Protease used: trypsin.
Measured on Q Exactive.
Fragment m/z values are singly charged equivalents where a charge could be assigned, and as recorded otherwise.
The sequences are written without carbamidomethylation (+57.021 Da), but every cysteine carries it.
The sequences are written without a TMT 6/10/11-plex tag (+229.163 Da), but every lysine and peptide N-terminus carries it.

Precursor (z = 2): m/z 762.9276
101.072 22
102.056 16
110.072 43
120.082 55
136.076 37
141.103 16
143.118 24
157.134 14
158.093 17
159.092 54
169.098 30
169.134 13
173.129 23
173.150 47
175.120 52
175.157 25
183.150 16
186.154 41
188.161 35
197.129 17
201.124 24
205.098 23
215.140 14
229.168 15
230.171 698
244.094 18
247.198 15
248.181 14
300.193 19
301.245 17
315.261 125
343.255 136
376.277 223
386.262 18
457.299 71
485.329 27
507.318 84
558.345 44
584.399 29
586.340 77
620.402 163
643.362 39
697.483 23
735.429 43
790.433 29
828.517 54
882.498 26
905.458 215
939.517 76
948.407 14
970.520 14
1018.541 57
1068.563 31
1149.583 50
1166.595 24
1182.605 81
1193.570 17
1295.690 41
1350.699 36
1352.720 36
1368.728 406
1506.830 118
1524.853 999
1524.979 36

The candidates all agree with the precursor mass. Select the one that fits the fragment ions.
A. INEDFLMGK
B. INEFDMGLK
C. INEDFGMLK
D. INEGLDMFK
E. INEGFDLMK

It is E, INEGFDLMK. Match counts for b and y ions: 8 for A, 8 for B, 10 for C, 10 for D and 16 for E.

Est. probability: 0.99
Ions assigned:
102.056 imm(E)
120.082 imm(F)
230.171 tag ion
315.261 a1
343.255 b1
376.277 y1
457.299 b2
507.318 y2
558.345 a3
586.340 b3
620.402 y3
643.362 b4
735.429 y4
790.433 b5
882.498 y5
905.458 b6
939.517 y6
1018.541 b7
1068.563 y7
1149.583 b8
1182.605 y8
1524.853 precursor